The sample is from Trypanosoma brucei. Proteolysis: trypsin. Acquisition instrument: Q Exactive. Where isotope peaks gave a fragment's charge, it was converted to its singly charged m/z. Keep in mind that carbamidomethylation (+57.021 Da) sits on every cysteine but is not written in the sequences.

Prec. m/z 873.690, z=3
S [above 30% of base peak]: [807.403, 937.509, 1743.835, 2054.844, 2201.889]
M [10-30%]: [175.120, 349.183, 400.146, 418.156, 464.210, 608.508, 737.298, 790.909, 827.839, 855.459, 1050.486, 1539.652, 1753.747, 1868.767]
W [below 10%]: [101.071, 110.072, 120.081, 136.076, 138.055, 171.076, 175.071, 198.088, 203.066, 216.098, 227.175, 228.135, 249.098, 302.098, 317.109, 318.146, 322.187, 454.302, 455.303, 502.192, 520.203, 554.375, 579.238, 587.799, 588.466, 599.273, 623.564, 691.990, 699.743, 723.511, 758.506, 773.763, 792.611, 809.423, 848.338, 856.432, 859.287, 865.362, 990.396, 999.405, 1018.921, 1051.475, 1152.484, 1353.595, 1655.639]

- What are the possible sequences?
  {"SDNTFGEDVDGESTDGKQSADDSSR": "99%"}

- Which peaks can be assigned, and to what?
  y20 (2054.844) | y21 (2201.889) | y18 (1868.767) | y15 (1539.652) | y17 (1753.747) | b4-18 (400.146) | y7 (737.298) | y10 (1050.486) | y1 (175.120) | b4 (418.156) | y3 (349.183) | y16^2+ (827.839) | y4 (464.210) | y8 (865.362) | y8-17 (848.338) | NT internal (216.098) | b2 (203.066) | y20-18^2+ (1018.921) | y13 (1353.595) | imm F (120.081) | GED internal (302.098) | NT-18 internal (198.088) | y19-18^2+ (990.396) | a2 (175.071) | b3 (317.109) | imm Q (101.071) | y5 (579.238) | y19^2+ (999.405)

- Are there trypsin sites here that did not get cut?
  Missed cleavages: 1; C-terminal to K17.

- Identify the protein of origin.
  Nicalin (Tb07.29K4.340, Q57VT6), residues 305 to 329.

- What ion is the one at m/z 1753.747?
  Peak m/z 1753.747 -> y17: the last 17 residues (VDGESTDGKQSADDSSR), charge 1+.